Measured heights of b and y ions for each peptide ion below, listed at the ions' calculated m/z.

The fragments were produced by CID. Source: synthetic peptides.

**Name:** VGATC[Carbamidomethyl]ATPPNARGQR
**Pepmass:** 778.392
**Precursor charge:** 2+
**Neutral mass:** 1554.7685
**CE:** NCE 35
m/z	intensità	assegnazione
1399.686	27	y13
1381.664	53	b14
1328.649	1	y12
1253.606	7	b13
1227.601	3	y11
1196.584	26	b12
1067.570	9	y10
1040.483	5	b11
996.533	14	y9
969.446	3	b10
895.486	100	y8
855.403	1	b9
798.433	11	y7
758.350	10	b8
728.857	16	y14^2
701.380	10	y6
700.347	28	y13^2
691.336	10	b14^2
664.828	14	y12^2
661.297	23	b7
627.306	4	b13^2
614.304	25	y11^2
587.337	14	y5
560.250	6	b6
534.289	26	y10^2
516.300	6	y4
498.770	20	y9^2
489.213	10	b5
448.246	64	y8^2
360.199	36	y3
329.182	9	b4
303.178	9	y2
228.134	4	b3
$$$$

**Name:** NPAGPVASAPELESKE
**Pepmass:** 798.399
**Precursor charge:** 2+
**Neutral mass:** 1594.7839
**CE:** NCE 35
m/z	intensità	assegnazione
1481.748	1	y15
1448.738	1	b15
1384.695	9	y14
1320.643	13	b14
1313.658	100	y13
1256.637	99	y12
1233.611	32	b13
1159.584	3	y11
1104.568	16	b12
1060.516	53	y10
991.484	14	b11
989.479	70	y9
902.447	34	y8
862.442	1	b10
831.409	80	y7
765.389	29	b9
741.378	55	y15^2
734.357	2	y6
694.352	11	b8
692.851	18	y14^2
657.333	18	y13^2
628.822	12	y12^2
607.320	22	b7
605.314	16	y5
580.296	1	y11^2
536.283	14	b6
530.761	1	y10^2
495.243	1	y9^2
492.230	14	y4
451.727	1	y8^2
437.214	1	b5
363.187	18	y3
340.162	15	b4
283.140	9	b3
276.155	4	y2
$$$$

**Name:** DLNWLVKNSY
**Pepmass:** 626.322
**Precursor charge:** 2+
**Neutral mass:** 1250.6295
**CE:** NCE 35
m/z	intensità	assegnazione
1136.610	1	y9
1070.563	37	b9
1023.526	11	y8
983.531	19	b8
909.483	19	y7
869.488	9	b7
741.393	66	b6
723.404	54	y6
642.325	30	b5
610.320	68	y5
568.809	2	y9^2
535.785	58	b9^2
529.241	33	b4
512.267	36	y8^2
511.251	100	y4
492.269	7	b8^2
455.245	1	y7^2
435.248	1	b7^2
383.156	10	y3
362.205	1	y6^2
343.161	17	b3
269.113	12	y2
229.118	8	b2
182.081	6	y1
$$$$

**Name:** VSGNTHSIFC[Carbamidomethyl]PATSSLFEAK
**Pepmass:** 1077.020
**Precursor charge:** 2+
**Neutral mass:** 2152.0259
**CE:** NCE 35
m/z	intensità	assegnazione
1935.891	8	b18
1909.911	1	y17
1806.848	8	b17
1795.868	1	y16
1694.821	11	y15
1659.780	7	b16
1557.762	50	y14
1546.695	5	b15
1470.730	32	y13
1459.663	6	b14
1372.631	7	b13
1357.646	100	y12
1271.584	12	b12
1210.577	60	y11
1200.547	2	b11
1103.494	42	b10
1050.547	98	y10
1027.486	5	y19^2
1003.967	17	b19^2
983.970	12	y18^2
968.449	7	b18^2
955.459	6	y17^2
953.494	6	y9
943.463	37	b9
898.438	6	y16^2
882.457	18	y8
847.914	18	y15^2
796.395	25	b8
781.409	15	y7
779.385	7	y14^2
730.335	2	b14^2
694.377	9	y6
686.819	1	b13^2
683.311	12	b7
679.326	5	y12^2
636.296	1	b12^2
607.345	4	y5
600.777	2	b11^2
596.279	14	b6
552.251	2	b10^2
525.777	2	y10^2
494.261	8	y4
459.220	2	b5
358.172	1	b4
347.193	4	y3
$$$$